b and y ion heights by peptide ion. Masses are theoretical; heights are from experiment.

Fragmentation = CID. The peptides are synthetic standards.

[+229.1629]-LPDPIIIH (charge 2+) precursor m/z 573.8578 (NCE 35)
```
555.334  100.0 <b3>
592.382  50.0 <y5>
269.161  23.0 <y2>
440.307  20.0 <b2>
878.555  20.0 <b6>
765.471  15.0 <b5>
991.639  15.0 <b7>
343.254  11.0 <b1>
382.245  10.0 <y3>
804.461  4.0 <y7>
248.168  3.0 <y4^2>
652.387  3.0 <b4>
495.329  2.0 <y4>
402.734  1.0 <y7^2>
```

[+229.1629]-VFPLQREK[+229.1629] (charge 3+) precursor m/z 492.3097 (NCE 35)
```
661.419  100.0 <y3>
476.307  55.0 <b2>
573.845  50.0 <y7^2>
485.805  35.0 <b6^2>
376.276  33.0 <y1>
505.318  24.0 <y2>
686.444  22.0 <b4>
329.239  16.0 <b1>
500.311  13.0 <y6^2>
550.327  11.0 <b7^2>
814.502  5.0 <b5>
331.213  4.0 <y3^2>
395.243  4.0 <y4^2>
451.785  3.0 <y5^2>
253.163  1.0 <y2^2>
999.615  1.0 <y6>
```

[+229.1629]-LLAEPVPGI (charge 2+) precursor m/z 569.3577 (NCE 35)
```
852.539  100.0 <b6>
286.176  65.0 <y3>
656.418  4.0 <b4>
482.297  3.0 <y5>
```

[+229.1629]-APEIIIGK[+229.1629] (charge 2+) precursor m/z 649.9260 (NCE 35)
```
998.645  100.0 <y7>
301.207  42.0 <b1>
433.297  34.0 <y2>
546.381  30.0 <y3>
527.303  22.0 <b3>
659.465  20.0 <y4>
753.471  20.0 <b5>
772.549  18.0 <y5>
640.387  16.0 <b4>
866.555  15.0 <b6>
376.276  6.0 <y1>
923.576  4.0 <b7>
499.826  3.0 <y7^2>
901.592  3.0 <y6>
```